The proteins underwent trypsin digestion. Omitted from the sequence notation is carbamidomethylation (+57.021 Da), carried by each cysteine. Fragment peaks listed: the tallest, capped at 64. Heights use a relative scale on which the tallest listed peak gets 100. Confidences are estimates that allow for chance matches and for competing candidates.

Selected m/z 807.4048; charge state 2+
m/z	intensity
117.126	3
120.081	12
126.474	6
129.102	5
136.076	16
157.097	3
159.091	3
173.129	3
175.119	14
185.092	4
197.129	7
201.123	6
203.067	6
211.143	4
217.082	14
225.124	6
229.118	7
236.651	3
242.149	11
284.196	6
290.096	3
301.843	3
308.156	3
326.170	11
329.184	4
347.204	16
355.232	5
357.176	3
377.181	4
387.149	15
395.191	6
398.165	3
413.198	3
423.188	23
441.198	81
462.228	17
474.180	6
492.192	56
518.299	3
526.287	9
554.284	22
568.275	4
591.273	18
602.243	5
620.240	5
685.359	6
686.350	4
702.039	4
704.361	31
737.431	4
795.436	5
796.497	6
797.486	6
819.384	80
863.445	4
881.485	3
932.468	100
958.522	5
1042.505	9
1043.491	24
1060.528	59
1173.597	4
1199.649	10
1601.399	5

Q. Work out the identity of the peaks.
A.
ion	m/z
y1 +R	175.119
y3 +AT	347.204
y4 +D	462.228
y5 +E	591.273
y6 +L	704.361
y7 +D	819.384
y8 +L	932.468
y9 +Q	1060.528
y10 +L	1173.597
b2 +(pyro)-QL	225.124
b3 +T	326.170
b4 +D	441.198
b5 +L	554.284
y6-H2O	686.350
y9-H2O	1042.505
y9-NH3	1043.491
b4-H2O	423.188
a2	197.129
a5	526.287
int DL-CO	201.123
int TD	217.082
int DL	229.118
int LQ	242.149
int LQL	355.232
int DLQ	357.176

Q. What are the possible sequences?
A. (pyro)-QLTDLQLDLEDATR
How sure: high

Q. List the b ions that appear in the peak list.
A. b2, b3, b4 and b5.

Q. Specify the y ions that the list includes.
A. y1, y3, y4, y5, y6, y7, y8, y9 and y10.

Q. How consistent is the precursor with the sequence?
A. The m/z should be 807.4045 in theory, so the error is +0.4 ppm.